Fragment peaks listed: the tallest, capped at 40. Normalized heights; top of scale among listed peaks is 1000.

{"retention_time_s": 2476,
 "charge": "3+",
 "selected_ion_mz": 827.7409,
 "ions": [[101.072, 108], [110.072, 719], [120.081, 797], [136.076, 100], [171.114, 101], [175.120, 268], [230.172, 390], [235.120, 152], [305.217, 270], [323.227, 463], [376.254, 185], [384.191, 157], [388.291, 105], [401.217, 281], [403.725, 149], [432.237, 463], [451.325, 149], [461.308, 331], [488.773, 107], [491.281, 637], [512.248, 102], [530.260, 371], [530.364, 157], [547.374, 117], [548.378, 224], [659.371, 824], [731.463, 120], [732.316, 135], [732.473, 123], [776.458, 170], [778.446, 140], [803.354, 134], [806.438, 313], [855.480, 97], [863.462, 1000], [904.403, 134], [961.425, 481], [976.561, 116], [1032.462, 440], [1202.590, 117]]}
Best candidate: [+304.2071]-ADPAFGLESSGIAGTASDEPER, confident, 99%
Modified residues: a TMTpro tag on the N-terminus; Formula: C99[13C]7H166N26[15N]2O40; Theoretical neutral mass: 2480.1992 Da; Mass error: +0.7 ppm; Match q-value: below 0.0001; Organism: Mus musculus; Residues the ladder does not order: P3-A4, L7-I12, S17-D18, P20-E21
Matched peaks: 175.120 is y1, 401.217 is y3, 530.260 is y4, 732.316 is y6, 803.354 is y7, 904.403 is y8, 961.425 is y9, 1032.462 is y10, 376.254 is b1, 491.281 is b2, 659.371 is b4, 806.438 is b5, 863.462 is b6, 384.191 is y3-NH3, 512.248 is y4-H2O, 778.446 is a5, 171.114 is int GL, 120.081 is imm(F), 305.217 is intact tag

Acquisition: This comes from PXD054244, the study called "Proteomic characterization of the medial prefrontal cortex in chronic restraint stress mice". Sample species: Mus musculus. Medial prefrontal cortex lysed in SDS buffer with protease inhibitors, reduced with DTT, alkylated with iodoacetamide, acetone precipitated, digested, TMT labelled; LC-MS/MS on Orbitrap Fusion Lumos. Sample details: material: medial prefrontal cortex. The proteins underwent trypsin digestion. Acquisition instrument: Orbitrap Fusion Lumos.